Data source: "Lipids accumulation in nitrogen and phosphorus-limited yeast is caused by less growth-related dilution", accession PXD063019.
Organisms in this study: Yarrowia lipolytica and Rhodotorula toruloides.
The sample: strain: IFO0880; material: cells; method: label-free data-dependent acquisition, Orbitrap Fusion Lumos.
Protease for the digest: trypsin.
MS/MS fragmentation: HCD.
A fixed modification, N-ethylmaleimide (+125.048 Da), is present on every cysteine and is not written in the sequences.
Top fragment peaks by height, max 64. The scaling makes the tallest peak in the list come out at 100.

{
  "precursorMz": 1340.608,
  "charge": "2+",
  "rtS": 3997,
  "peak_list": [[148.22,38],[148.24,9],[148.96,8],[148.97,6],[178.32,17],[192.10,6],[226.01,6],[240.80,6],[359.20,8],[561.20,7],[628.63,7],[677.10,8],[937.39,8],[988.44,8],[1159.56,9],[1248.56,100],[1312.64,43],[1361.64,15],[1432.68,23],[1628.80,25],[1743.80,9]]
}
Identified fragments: y3 359.20 | y10 988.44 | y13 1361.64 | y16 1628.80 | y17 1743.80 | b10 937.39 | b13 1248.56 | b15 1432.68 | b6-H2O 561.20
Peptide call: DSMASSSTGLDPVALPYGSQNGADSPR - probable, 90%
Monoisotopic mass: 2679.2082 Da | Intensity explained: 56% | Bond coverage: 7 of 26 | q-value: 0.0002 | Neutral mass: 2679.201 Da | Stretches of unproven order: D1-L10, P12-V13, P16-Y17, G18-D24, S25-R27